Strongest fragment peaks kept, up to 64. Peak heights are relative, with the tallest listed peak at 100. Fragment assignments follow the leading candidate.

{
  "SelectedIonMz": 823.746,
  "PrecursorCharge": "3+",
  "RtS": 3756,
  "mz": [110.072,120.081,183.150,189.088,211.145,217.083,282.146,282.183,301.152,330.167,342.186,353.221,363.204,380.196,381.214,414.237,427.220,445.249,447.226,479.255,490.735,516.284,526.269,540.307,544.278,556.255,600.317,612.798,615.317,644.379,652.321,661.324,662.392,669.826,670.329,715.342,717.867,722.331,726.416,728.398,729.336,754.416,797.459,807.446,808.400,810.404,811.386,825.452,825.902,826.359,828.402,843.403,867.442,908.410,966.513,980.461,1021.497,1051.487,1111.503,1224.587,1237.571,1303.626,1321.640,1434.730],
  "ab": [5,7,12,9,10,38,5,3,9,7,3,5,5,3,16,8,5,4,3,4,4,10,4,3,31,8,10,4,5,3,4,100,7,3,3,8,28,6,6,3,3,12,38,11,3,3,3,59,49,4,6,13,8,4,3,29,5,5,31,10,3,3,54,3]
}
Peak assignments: 479.26 y4, 810.40 y7 +MSL, 867.44 y8 +G, 966.51 y9 +V, 380.20 b3 +ELH, 729.34 b6 +PDH, 828.40 b7 +V, 669.83 b13-H2O++, 110.07 H immonium, 120.08 F immonium, 670.33 b13-H2O++ 13C
Top hit: ELHPDHVPTVGSSFVGMSLFNAK
Probability: 0.90
Mods: none; Theoretical neutral mass: 2468.2158 Da; Intensity explained: 6%; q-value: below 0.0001; From protein: Squalene epoxidase ERG1 (ERG1, P32476); Position in protein: 218-240; Protein's organism: Saccharomyces cerevisiae

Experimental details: The sample analysed here came from Saccharomyces cerevisiae. Experimental condition: material: mitochondria; method: Orbitrap Exploris 480, DDA positive mode. The protein sample was treated with trypsin for digestion.